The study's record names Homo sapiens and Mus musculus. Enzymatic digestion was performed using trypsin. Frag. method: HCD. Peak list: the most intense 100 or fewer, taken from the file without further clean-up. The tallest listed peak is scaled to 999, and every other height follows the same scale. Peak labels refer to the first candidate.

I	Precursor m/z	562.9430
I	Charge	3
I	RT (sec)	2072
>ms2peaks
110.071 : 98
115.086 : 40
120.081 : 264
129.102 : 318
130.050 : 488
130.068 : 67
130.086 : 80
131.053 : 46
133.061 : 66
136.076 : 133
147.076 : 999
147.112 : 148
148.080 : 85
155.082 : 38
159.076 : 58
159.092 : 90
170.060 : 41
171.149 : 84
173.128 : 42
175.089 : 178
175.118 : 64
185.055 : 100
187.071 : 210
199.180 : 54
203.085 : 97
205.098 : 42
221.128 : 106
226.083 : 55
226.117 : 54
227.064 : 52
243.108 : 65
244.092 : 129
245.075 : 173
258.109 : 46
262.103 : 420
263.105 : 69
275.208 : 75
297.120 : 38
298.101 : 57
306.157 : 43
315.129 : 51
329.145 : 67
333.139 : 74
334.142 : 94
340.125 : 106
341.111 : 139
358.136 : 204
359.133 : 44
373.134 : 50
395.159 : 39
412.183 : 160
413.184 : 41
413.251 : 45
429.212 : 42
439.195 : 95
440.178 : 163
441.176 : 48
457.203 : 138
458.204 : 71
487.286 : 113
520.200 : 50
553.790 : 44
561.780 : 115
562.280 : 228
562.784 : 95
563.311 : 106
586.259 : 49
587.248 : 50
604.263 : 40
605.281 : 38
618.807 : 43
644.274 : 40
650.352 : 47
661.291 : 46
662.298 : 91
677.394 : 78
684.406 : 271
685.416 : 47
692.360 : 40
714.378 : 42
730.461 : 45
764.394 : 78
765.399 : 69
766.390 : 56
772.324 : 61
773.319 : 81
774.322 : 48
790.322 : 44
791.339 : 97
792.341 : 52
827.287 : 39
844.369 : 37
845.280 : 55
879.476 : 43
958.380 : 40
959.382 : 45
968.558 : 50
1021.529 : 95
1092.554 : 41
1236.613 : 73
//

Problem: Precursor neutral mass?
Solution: Applying (m/z − 1.00728) × 3 yields 1685.807 Da.

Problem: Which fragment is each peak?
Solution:
* 129.102 = y1-H2O+
* 120.081 = F immonium
* 175.089 = a2+
* 147.112 = y1+
* 136.076 = Y immonium
* 487.286 = y4+
* 203.085 = b2+
* 1021.529 = y9+
* 130.086 = y1-NH3+
* 764.394 = y6+
* 275.208 = y2+
* 1236.613 = y12+
* 765.399 = y6+ iso1
* 650.352 = y5+
* 618.807 = y12++
* 1092.554 = y10+

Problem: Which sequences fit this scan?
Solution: MATFGSAGSINYPDKK - very high
Likely also present: QNDVFGEADQ/2 at m/z 561.74, with y1+ 147.076, b2+ 243.108, y2+ 262.103, y3+ 333.139, b3+ 358.136, b4+ 457.203, b6+ 661.291